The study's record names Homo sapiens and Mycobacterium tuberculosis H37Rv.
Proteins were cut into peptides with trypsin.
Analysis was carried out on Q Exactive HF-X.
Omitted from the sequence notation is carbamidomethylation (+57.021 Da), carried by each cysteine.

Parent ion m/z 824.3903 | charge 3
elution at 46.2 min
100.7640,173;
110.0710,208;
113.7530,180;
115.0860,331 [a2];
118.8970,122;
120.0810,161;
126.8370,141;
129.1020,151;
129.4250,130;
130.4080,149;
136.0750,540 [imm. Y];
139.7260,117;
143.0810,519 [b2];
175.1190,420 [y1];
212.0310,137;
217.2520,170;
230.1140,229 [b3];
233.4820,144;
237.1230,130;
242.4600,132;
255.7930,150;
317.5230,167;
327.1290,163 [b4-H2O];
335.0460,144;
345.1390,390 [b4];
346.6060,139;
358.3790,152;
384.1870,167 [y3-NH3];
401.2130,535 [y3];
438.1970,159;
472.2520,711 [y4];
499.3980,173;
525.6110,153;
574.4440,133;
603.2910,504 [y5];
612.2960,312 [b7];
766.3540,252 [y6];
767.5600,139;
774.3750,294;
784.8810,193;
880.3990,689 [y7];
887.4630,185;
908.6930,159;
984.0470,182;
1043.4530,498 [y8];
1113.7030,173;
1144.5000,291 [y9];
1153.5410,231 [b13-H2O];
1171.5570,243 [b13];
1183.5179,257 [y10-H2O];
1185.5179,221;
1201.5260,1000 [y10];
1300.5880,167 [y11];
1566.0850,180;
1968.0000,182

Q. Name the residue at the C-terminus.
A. Residue: arginine (R).

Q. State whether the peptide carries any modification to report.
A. Modifications to report: none.

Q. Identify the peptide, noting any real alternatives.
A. AASDPGLTQTGTAVGTYNYMAPER
Confidence: 99%
Alternative assignments: none in contention

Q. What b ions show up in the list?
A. b2, b3, b4, b7 and b13.

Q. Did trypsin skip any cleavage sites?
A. None.

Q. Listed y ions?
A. y1, y3, y4, y5, y6, y7, y8, y9, y10 and y11.